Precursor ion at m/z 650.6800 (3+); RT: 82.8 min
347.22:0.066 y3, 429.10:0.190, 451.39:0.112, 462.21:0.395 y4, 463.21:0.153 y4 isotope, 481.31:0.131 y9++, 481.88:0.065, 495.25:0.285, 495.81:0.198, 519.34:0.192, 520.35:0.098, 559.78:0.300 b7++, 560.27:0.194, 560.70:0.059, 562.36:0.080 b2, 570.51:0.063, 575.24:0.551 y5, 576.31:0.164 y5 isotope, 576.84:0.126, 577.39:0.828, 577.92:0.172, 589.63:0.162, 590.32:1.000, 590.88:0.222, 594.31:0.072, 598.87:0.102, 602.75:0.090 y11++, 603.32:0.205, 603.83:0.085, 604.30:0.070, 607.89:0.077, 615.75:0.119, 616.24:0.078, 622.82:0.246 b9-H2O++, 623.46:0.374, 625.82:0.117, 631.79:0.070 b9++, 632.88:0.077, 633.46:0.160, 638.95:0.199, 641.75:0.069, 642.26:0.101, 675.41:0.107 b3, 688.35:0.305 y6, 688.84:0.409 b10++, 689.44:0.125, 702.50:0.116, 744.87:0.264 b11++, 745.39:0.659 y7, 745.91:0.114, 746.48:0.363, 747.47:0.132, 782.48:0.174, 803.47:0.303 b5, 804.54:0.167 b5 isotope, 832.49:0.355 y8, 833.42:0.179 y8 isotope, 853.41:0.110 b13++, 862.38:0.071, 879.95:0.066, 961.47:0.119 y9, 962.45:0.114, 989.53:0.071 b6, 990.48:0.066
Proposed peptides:
  [TMTpro]-EQLAGWESGLIDTAR (prob. 0.99)
Modifications: a TMTpro tag on the N-terminus
Elemental formula: C79[13C]7H137N21[15N]2O28
Monoisotopic mass: 1949.0179 Da
Share of listed intensity explained: 42%
Source protein: Hsp18 transcriptional regulator (KY5_7553c, A0A291QLI6)
Taxon: Streptomyces formicae
Order not shown by the fragments: E1-Q2, A14-R15

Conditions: Species of origin: Streptomyces formicae. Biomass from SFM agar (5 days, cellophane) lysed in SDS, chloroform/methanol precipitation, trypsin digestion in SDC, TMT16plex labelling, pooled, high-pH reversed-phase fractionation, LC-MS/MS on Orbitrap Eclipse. Recorded for this sample: material: whole-cell biomass; medium: SFM agar; time: 5 days growth. The sample was digested using trypsin. Fragmentation was carried out by CID, with Orbitrap Eclipse as the instrument. Fragments were measured at unit resolution, so match them within 0.5 m/z.